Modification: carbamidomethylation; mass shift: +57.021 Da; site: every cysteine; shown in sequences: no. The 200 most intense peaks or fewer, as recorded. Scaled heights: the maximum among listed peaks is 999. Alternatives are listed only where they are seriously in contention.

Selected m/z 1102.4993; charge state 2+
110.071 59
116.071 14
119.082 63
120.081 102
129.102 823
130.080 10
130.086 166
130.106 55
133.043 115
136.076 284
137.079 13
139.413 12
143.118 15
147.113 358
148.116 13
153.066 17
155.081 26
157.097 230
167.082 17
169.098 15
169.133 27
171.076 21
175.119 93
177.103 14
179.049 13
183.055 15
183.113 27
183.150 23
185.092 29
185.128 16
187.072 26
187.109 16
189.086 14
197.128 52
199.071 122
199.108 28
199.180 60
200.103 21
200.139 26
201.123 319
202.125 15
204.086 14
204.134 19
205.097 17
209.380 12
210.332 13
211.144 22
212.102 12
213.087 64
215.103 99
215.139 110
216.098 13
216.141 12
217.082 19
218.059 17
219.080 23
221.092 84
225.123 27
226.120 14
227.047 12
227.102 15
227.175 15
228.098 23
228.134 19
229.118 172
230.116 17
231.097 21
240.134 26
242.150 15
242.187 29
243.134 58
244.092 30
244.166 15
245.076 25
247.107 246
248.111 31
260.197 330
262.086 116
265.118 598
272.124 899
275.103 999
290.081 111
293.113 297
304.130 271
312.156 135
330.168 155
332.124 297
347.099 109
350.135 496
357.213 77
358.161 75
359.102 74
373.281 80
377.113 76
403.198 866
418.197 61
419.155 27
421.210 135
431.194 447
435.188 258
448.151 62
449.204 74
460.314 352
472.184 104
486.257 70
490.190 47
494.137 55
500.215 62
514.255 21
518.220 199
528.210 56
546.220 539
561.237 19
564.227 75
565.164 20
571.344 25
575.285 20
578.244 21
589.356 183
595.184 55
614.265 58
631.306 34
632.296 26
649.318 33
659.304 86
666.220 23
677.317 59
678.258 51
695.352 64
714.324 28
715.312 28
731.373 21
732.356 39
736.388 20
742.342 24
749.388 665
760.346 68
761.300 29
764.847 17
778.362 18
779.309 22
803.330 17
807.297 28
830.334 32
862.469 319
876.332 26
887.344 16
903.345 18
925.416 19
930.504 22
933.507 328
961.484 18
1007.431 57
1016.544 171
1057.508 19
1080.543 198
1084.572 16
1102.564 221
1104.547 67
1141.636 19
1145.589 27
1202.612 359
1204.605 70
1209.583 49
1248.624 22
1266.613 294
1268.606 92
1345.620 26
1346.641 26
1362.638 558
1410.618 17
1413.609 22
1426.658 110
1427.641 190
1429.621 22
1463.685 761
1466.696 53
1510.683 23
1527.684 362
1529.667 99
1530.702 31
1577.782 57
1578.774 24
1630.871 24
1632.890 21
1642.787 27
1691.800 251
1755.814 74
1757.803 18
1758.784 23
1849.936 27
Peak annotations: 147.113 -> y1; 260.197 -> y2; 373.281 -> y3; 460.314 -> y4; 589.356 -> y5; 749.388 -> y6; 862.469 -> y7; 933.507 -> y8; 1080.543 -> y9; 1209.583 -> y10; 1266.613 -> y11; 1527.684 -> y13; 293.113 -> b2; 350.135 -> b3; 449.204 -> b4; 564.227 -> b5; 677.317 -> b6; 778.362 -> b7; 129.102 -> y1-H2O; 130.086 -> y1-NH3; 242.187 -> y2-H2O; 571.344 -> y5-H2O; 731.373 -> y6-H2O; 732.356 -> y6-NH3; 1016.544 -> y9-CH4SO; 1145.589 -> y10-CH4SO; 1202.612 -> y11-CH4SO; 1362.638 -> y12-CH4SO; 1463.685 -> y13-CH4SO; 1691.800 -> y15-CH4SO; 275.103 -> b2-H2O; 332.124 -> b3-H2O; 431.194 -> b4-H2O; 546.220 -> b5-H2O; 659.304 -> b6-H2O; 760.346 -> b7-H2O; 265.118 -> a2; 421.210 -> a4; 649.318 -> a6; 157.097 -> int. GV; 183.113 -> int. SL-H2O; 185.128 -> int. AL; 187.072 -> int. GE; 187.109 -> int. VD-CO; 189.086 -> int. ES-CO; 197.128 -> int. IT-H2O; 199.071 -> int. ES-H2O; 199.180 -> int. LL-CO; 201.123 -> int. SL; 215.103 -> int. VD; 215.139 -> int. IT; 217.082 -> int. ES; 218.059 -> int. CG; 219.080 -> int. M(+15.99)A; 221.092 -> int. YG; 227.175 -> int. LL; 229.118 -> int. DI; 262.086 -> int. TC; 272.124 -> int. GVD; 290.081 -> int. CE; 312.156 -> int. DIT-H2O; 330.168 -> int. DIT; 347.099 -> int. CGE; 359.102 -> int. CES-H2O; 377.113 -> int. CES; 435.188 -> int. YGVD; 448.151 -> int. TCGE; 494.137 -> int. CGEM(+15.99); 133.043 -> immonium C(cam); 136.076 -> immonium Y; 130.106 -> y1-H2O 13C; 137.079 -> immonium Y 13C; 148.116 -> y1 13C; 202.125 -> int. SL 13C; 216.141 -> int. IT 13C
Suggested sequence: EYGVDITCGEM(+15.99)ALCESLLK (confidence 0.99)
Mods: oxidation on M11
Formula: C92H150N22O34S3
Monoisotopic mass: 2202.9847 Da
Precursor error: -0.3 ppm
Explained intensity: 73%
Backbone bonds with an ion: 17 of 18
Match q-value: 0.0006
Residues whose order the peaks leave open: E1-Y2

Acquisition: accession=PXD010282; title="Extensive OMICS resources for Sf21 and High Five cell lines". Species in the dataset: Spodoptera frugiperda and Trichoplusia ni. Experimental condition: strain: Sf21; material: cells; extract: tryptic peptides, high pH reversed-phase prefractionated; method: MaxQuant Andromeda peak list, HCD FTMS. The protease used was trypsin. The peak lists were processed by MaxQuant, which moves fragments of known charge to their 1+ m/z.